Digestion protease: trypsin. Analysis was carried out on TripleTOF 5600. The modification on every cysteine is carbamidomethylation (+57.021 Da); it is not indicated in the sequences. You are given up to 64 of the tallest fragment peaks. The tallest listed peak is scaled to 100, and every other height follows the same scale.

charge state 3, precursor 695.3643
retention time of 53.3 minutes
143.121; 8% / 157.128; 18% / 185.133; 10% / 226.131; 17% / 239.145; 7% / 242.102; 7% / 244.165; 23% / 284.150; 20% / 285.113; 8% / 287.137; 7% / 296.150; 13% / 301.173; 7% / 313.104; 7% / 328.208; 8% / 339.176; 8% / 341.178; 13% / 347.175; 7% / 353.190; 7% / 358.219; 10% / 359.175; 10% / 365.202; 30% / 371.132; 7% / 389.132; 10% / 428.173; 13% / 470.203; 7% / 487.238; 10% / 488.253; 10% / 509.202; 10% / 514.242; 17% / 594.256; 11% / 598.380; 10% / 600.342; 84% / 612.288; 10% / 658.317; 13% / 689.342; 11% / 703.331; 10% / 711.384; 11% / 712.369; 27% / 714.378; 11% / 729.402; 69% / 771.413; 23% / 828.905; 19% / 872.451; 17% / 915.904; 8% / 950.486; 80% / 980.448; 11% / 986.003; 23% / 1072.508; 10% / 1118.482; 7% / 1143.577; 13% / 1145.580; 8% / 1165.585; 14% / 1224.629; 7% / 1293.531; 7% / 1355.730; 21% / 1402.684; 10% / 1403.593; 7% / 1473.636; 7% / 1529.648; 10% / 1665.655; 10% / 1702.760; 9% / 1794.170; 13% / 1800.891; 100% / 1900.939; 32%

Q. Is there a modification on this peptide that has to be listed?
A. No modifications to list.

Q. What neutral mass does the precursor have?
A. 2083.071 Da = 3 × (m/z − 1.00728).

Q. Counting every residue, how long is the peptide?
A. Its length is 19 residues.

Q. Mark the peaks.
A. 729.402 -> y6 | 365.202 -> y6++ | 1143.577 -> y9 | 1355.730 -> y11 | 771.413 -> y13++ | 828.905 -> y14++ | 872.451 -> y15++ | 1800.891 -> y16 | 950.486 -> y17++ | 986.003 -> y18++ | 711.384 -> y6-H2O | 712.369 -> y6-NH3 | 1224.629 -> y10-H2O | 389.132 -> int. SDAD

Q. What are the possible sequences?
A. IAVGSDADIVIWDPEATRR, firm